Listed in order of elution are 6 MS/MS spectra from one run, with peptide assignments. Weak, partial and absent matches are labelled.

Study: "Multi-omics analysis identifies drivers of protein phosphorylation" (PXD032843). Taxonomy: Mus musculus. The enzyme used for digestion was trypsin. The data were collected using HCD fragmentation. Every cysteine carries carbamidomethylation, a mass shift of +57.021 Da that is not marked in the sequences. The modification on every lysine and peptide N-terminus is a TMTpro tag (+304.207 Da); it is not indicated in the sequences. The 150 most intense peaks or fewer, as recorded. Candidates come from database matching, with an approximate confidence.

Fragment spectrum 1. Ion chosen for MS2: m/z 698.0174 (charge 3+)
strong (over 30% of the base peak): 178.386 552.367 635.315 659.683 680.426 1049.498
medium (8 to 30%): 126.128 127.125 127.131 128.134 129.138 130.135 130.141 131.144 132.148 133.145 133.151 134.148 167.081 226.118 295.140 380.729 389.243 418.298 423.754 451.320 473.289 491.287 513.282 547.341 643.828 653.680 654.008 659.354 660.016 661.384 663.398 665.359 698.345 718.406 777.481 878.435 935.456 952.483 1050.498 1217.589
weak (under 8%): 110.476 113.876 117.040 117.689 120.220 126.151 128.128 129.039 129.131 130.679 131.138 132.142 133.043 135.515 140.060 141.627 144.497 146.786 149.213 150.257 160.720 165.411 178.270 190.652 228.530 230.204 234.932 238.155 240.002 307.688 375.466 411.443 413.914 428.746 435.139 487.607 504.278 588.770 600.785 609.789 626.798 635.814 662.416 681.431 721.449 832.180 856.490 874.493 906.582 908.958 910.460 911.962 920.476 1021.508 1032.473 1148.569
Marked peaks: reporter ion 126.128, reporter ion 127.125, reporter ion 127.131, reporter ion 128.128, reporter ion 128.134, reporter ion 129.131, reporter ion 129.138, reporter ion 130.135, reporter ion 130.141, reporter ion 131.138, reporter ion 131.144, reporter ion 132.142, reporter ion 132.148, immonium C(cam) 133.043, reporter ion 133.145, reporter ion 133.151, reporter ion 134.148, internal PQ 226.118, y4-NH3 2+ 380.729, y4 2+ 389.243, b1 418.298, y5-H3PO4 2+ 423.754, y1 451.320, y6-H3PO4 2+ 473.289, b2 547.341, y2 552.367, b3 661.384, y3-H2O 662.416, y3-NH3 663.398, precursor-H3PO4 3+ 665.359, y3 680.426, y3 isotope 681.431, b4 718.406, y4 777.481, b5 878.435, b6 935.456, a7 1021.508, b7-NH3 1032.473, b7 1049.498, b7 isotope 1050.498, b8 1148.569, b9-H3PO4 1217.589
Putative peptide: LENGCGNVS[Phospho]PQTK, secure
Precursor error: -0.6 ppm | Intensity explained: 53% | Bond coverage: 12 of 12 | Order not shown by the fragments: none

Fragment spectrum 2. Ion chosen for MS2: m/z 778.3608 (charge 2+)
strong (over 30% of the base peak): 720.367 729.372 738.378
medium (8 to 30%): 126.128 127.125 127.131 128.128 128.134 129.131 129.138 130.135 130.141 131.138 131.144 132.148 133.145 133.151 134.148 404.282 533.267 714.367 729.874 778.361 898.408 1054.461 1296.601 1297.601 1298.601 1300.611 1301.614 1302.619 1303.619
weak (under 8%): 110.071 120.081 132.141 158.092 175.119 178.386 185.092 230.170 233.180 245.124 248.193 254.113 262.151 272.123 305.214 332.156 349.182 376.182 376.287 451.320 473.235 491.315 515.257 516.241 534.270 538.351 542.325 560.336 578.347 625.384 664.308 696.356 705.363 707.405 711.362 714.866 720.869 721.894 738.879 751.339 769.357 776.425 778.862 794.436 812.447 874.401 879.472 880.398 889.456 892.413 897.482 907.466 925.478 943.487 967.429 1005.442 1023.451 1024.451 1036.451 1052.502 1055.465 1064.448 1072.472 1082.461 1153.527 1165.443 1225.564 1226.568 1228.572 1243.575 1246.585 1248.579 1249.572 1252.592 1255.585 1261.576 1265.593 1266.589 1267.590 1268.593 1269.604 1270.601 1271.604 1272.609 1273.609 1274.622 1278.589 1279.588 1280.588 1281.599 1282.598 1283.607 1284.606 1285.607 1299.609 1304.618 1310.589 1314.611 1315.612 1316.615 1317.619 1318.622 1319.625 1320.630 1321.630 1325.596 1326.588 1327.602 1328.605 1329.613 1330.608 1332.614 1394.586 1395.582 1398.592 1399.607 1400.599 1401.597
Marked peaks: immonium F 120.081, reporter ion 126.128, reporter ion 127.125, reporter ion 127.131, reporter ion 128.128, reporter ion 128.134, reporter ion 129.131, reporter ion 129.138, reporter ion 130.135, reporter ion 130.141, reporter ion 131.138, reporter ion 131.144, reporter ion 132.141, reporter ion 132.148, reporter ion 133.145, reporter ion 133.151, reporter ion 134.148, y1-NH3 158.092, y1 175.119, internal PS 185.092, y2-NH3 245.124, internal PSS-H2O 254.113, y2 262.151, internal PSS 272.123, tag ion 305.214, y3-NH3 332.156, y3 349.182, a1 376.287, b1 404.282, b2 491.315, y5-H2O 515.257, y5-NH3 516.241, y5 533.267, y5 isotope 534.270, b3-H3PO4 560.336, y6 664.308, b4-H3PO4 707.405, precursor-H3PO4 2+ 729.372, precursor-H3PO4 2+ isotope 729.874, y7 751.339, precursor-H2O 2+ 769.357, precursor 2+ 778.361, precursor 2+ isotope 778.862, b5-H3PO4 794.436, b5-H2O 874.401, y8-H2O 880.398, b5 892.413, y8 898.408, b6-H3PO4 925.478, y9-H3PO4 967.429, b6-H2O 1005.442, b6 1023.451, y10-H3PO4 1054.461, y10-H3PO4 isotope 1055.465
Putative peptide: VSS[Phospho]FSMPSSSR, secure
Precursor error: -0.2 ppm | Intensity explained: 52% | Bond coverage: 9 of 10 | Order not shown by the fragments: P7-S8

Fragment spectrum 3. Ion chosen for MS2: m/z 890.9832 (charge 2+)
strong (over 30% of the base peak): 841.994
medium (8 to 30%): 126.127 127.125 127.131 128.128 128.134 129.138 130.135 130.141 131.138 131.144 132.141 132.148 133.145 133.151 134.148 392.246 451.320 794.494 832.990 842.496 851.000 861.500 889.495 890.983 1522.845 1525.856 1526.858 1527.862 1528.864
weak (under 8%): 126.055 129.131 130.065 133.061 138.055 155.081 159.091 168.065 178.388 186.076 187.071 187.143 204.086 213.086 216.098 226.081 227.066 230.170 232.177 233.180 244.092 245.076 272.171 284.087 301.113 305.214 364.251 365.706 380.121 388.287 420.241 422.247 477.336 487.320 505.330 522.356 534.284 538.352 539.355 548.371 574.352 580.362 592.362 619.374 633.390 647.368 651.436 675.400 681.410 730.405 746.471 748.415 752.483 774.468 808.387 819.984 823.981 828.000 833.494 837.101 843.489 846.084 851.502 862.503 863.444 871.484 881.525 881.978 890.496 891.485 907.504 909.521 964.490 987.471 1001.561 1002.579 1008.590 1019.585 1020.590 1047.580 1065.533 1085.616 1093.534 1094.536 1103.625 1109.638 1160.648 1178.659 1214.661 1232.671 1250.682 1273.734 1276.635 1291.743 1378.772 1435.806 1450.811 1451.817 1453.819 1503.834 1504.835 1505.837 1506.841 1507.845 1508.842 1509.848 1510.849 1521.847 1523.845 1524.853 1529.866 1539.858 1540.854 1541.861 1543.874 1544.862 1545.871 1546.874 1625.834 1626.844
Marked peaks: reporter ion 126.127, reporter ion 127.125, reporter ion 127.131, reporter ion 128.128, reporter ion 128.134, reporter ion 129.131, reporter ion 129.138, reporter ion 130.135, reporter ion 130.141, reporter ion 131.138, reporter ion 131.144, reporter ion 132.141, reporter ion 132.148, reporter ion 133.145, reporter ion 133.151, reporter ion 134.148, tag ion 305.214, a1 364.251, b1 392.246, y1 451.320, a2 477.336, b2-H2O 487.320, b2 505.330, b3-H3PO4 574.352, y2 580.362, b4-H3PO4 675.400, y3 681.410, b5-H3PO4 774.468, y4 794.494, precursor-H3PO4 2+ 841.994, precursor-H3PO4 2+ isotope 842.496, precursor-H2O 2+ 881.978, precursor 2+ 890.983, precursor 2+ isotope 891.485, y5 909.521, b6 987.471, b7-H3PO4 1002.579, y6 1008.590, b8-H3PO4 1103.625, y7 1109.638, y8-H3PO4 1178.659, b9-H3PO4 1232.671, y8 1276.635, y9-H3PO4 1291.743
Putative peptide: SIS[Phospho]TVDLTEK, favoured; alternatively SIST[Phospho]VDLTEK, outside chance
The fragments leave the site open.

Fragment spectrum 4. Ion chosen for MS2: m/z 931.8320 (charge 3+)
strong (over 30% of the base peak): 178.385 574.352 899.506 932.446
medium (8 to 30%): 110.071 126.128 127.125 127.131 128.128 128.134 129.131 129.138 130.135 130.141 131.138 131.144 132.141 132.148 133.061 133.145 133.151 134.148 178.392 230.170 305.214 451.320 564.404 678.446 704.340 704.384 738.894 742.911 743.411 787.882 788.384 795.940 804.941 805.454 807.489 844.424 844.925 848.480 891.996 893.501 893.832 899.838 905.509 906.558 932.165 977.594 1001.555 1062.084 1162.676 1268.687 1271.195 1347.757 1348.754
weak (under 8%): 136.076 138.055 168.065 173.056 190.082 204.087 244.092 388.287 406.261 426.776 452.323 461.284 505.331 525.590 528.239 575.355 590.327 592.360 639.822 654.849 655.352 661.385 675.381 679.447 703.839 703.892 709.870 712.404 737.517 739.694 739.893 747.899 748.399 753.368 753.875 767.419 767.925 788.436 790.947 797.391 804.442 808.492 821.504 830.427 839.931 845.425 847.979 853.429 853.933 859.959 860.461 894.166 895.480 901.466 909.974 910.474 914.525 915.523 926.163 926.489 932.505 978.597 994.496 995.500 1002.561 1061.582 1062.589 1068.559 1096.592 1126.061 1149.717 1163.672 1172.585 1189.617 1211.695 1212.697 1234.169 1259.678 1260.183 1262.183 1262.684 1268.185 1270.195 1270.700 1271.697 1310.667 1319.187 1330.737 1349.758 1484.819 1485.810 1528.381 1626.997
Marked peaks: immonium H 110.071, reporter ion 126.128, reporter ion 127.125, reporter ion 127.131, reporter ion 128.128, reporter ion 128.134, reporter ion 129.131, reporter ion 129.138, reporter ion 130.135, reporter ion 130.141, reporter ion 131.138, reporter ion 131.144, reporter ion 132.141, reporter ion 132.148, reporter ion 133.145, reporter ion 133.151, reporter ion 134.148, tag ion 305.214, b1 406.261, y1 451.320, y1 isotope 452.323, b2 505.331, y2 564.404, b3-H3PO4 574.352, b3-H3PO4 isotope 575.355, y3 678.446, y3 isotope 679.447, y11 2+ 742.911, y11 2+ isotope 743.411, b13-H3PO4 2+ 767.419, b13-H3PO4 2+ isotope 767.925, y12-NH3 2+ 790.947, y4 807.489, y4 isotope 808.492, y13 2+ 847.979, b15-H3PO4 2+ 859.959, b15-H3PO4 2+ isotope 860.461, b16-H3PO4 2+ 895.480, y5 906.558, b7-H3PO4 914.525, b7-H3PO4 isotope 915.523, precursor-NH3 3+ 926.163, precursor-NH3 3+ isotope 926.489, y6 977.594, y6 isotope 978.597, b7-H2O 994.496, b7-H2O isotope 995.500, b8-H3PO4 1001.555, b8-H3PO4 isotope 1002.561, y18 2+ 1061.582, y8 1162.676, y8 isotope 1163.672, b10-H3PO4 1211.695, b10-H3PO4 isotope 1212.697, y10-NH3 1330.737, y10 1347.757, b11-H3PO4 1348.754, b11-H3PO4 isotope 1349.758, y11 1484.819, y11 isotope 1485.810
Putative peptide: TVS[Phospho]PGSVSPIHGQGQAVENLK, probable; alternatively TVSPGS[Phospho]VSPIHGQGQAVENLK, outside chance
The fragments leave the site open.
Precursor error: +0.8 ppm | Intensity explained: 47% | Bond coverage: 13 of 20 | Order not shown by the fragments: P4-S8, P9-I10, G12-Q13, G14-Q15

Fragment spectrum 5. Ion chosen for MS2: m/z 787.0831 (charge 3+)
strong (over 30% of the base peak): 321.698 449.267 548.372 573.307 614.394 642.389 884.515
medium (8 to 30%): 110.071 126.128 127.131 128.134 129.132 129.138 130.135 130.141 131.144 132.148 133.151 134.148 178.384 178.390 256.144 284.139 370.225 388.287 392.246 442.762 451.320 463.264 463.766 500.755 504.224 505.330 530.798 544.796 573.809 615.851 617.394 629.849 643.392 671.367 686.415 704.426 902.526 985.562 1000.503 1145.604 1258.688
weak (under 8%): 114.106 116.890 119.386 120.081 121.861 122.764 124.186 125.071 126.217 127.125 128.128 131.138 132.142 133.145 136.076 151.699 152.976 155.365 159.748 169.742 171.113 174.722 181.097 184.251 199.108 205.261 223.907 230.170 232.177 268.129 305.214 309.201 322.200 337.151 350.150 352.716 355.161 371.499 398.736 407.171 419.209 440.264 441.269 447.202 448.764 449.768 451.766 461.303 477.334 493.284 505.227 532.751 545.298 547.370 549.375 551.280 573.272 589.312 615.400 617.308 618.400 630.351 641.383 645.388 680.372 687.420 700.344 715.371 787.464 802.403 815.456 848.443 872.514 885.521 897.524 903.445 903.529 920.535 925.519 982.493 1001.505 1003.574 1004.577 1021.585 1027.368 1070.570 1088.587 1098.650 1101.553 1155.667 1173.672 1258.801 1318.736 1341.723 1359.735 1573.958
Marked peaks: immonium H 110.071, reporter ion 126.128, reporter ion 127.125, reporter ion 127.131, reporter ion 128.128, reporter ion 128.134, reporter ion 129.132, reporter ion 129.138, reporter ion 130.135, reporter ion 130.141, reporter ion 131.138, reporter ion 131.144, reporter ion 132.142, reporter ion 132.148, reporter ion 133.145, reporter ion 133.151, reporter ion 134.148, immonium Y 136.076, internal GI 171.113, internal TP-H2O 181.097, internal TP 199.108, internal PW-CO 256.144, internal PW 284.139, tag ion 305.214, y3-H3PO4 2+ 309.201, b3 2+ 321.698, b3 2+ isotope 322.200, internal WY 350.150, y4-H3PO4 2+ 352.716, b4 2+ 370.225, b1 392.246, internal WYG 407.171, internal PWY 447.202, y1 451.320, y6-H3PO4 2+ 451.766, b5 2+ 463.264, b5 2+ isotope 463.766, a2 477.334, y6 2+ 500.755, internal PWYG 504.224, internal PWYG isotope 505.227, b2 505.330, b6 2+ 544.796, b6 2+ isotope 545.298, y2 548.372, y2 isotope 549.375, y7 2+ 551.280, b7 2+ 573.307, b7 2+ isotope 573.809, a3 614.394, a3 isotope 615.400, internal PWYGI 617.308, y3-H3PO4 617.394, y3-H3PO4 isotope 618.400, b8 2+ 629.849, b8 2+ isotope 630.351, b3 642.389, b3 isotope 643.392, b9-H2O 2+ 671.367, b9 2+ 680.372, y4-H3PO4 704.426, y3 715.371, y4 802.403, a5 897.524, y6-H3PO4 902.526, y5 903.445, y6-H3PO4 isotope 903.529, b5 925.519, y6-H2O 982.493, y6 1000.503, y6 isotope 1001.505, y7-H3PO4 1003.574, y7-H3PO4 isotope 1004.577, b6-H2O 1070.570, b6 1088.587, y7 1101.553, b7 1145.604, y9-H3PO4 1173.672, b8 1258.688, b9-H2O 1341.723, b9 1359.735
Putative peptide: SLHPWYGITPTSS[Phospho]PK, secure
Precursor error: +0.2 ppm | Intensity explained: 73% | Bond coverage: 14 of 14 | Order not shown by the fragments: none

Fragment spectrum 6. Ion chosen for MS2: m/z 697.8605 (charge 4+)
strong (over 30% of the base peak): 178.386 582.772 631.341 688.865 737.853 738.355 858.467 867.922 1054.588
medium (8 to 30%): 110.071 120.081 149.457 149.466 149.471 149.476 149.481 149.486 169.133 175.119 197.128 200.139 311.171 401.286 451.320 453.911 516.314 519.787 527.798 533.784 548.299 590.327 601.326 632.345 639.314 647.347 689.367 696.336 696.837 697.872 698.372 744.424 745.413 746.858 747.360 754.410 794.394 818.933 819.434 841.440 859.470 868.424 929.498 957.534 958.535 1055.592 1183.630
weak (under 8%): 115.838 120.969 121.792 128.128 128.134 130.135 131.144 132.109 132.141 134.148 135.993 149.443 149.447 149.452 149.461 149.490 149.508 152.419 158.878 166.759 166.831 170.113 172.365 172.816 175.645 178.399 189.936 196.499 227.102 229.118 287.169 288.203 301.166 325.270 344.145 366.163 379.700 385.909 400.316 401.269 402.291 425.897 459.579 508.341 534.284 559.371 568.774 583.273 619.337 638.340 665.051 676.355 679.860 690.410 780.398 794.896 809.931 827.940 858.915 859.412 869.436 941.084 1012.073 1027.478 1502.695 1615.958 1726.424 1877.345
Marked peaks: immonium H 110.071, reporter ion 128.128, reporter ion 128.134, reporter ion 130.135, reporter ion 131.144, reporter ion 132.141, reporter ion 134.148, internal PV-CO 169.133, y1 175.119, internal PV 197.128, internal EP 227.102, internal ID 229.118, y2 288.203, internal PNV 311.171, internal IDD 344.145, y3 401.286, y3 isotope 402.291, y4 516.314, y9 2+ 527.798, b8-H3PO4 2+ 533.784, b8-H3PO4 2+ isotope 534.284, b3-H3PO4 548.299, b8 2+ 582.772, b8 2+ isotope 583.273, b9-H3PO4 2+ 590.327, b4-H3PO4 619.337, y5 631.341, y5 isotope 632.345, b9 2+ 639.314, b10-H3PO4 2+ 647.347, b11-H2O 2+ 737.853, b11-H2O 2+ isotope 738.355, y6 744.424, b11 2+ 746.858, b11 2+ isotope 747.360, b12-H3PO4 2+ 754.410, b12-H2O 2+ 794.394, b12-H2O 2+ isotope 794.896, b13-H3PO4 2+ 818.933, b13-H3PO4 2+ isotope 819.434, y7-NH3 841.440, y7 858.467, b13-H2O 2+ 858.915, b13-H2O 2+ isotope 859.412, y7 isotope 859.470, b13 2+ 867.922, b13 2+ isotope 868.424, b7-H3PO4 929.498, y8 957.534, y8 isotope 958.535, b7 1027.478, y9 1054.588, y9 isotope 1055.592, y10 1183.630
Putative peptide: SSS[Phospho]APNVHINTIEPVNIDDLIR, uncertain; alternatively S[Phospho]SSAPNVHINTIEPVNIDDLIR, outside chance; alternatively SS[Phospho]SAPNVHINTIEPVNIDDLIR, outside chance
The fragments leave the site open.